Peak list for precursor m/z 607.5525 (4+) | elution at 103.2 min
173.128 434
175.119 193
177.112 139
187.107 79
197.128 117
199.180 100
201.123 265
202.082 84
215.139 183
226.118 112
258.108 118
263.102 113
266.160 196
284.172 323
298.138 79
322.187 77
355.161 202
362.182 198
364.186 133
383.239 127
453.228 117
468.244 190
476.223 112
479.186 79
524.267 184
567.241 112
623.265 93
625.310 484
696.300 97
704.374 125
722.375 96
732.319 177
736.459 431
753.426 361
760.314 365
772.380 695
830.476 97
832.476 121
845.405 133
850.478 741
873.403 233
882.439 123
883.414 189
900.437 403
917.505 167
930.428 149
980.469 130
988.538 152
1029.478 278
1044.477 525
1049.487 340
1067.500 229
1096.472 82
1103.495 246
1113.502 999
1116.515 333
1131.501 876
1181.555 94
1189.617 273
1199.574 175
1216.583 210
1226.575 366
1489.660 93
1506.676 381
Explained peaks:
284.172: y(2)
383.239: y(3)
753.426: y(7)
850.478: y(8)
362.182: b(3)
476.223: b(4)
623.265: b(5)
760.314: b(6)
873.403: b(7)
930.428: b(8)
1044.477: b(9)
1131.501: b(10)
1506.676: b(13)
266.160: y(2)-H2O
832.476: y(8)-H2O
980.469: b(9)-CH4SO
1067.500: b(10)-CH4SO
1113.502: b(10)-H2O
1226.575: b(11)-H2O
1489.660: b(13)-NH3
197.128: a(2)
845.405: a(7)
173.128: int. SL-CO
201.123: int. SL
202.082: int. NS
226.118: int. APG
258.108: int. GAE
263.102: int. FD
355.161: int. PGAE
468.244: int. PGAEI
Likeliest peptide: [-17.0265]-QIHNM[+15.9949]HIGNSLFDAPGAEIVHK (confidence 99%)
Elemental formula: C107H163N31O32S
Calculated mass: 2426.1801 Da
Error: +0.3 ppm
Matched intensity: 55%
Bonds covered: 13 of 21
Order not fixed by the main ion series: Q1-H3, L11-D13, G16-I19, H21-K22

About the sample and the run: The sample derives from Schistosoma mansoni. Conditions of this sample: material: male posterior third (back end); time: adult, 45 days after mouse infection; sex: male. The sample was digested using trypsin.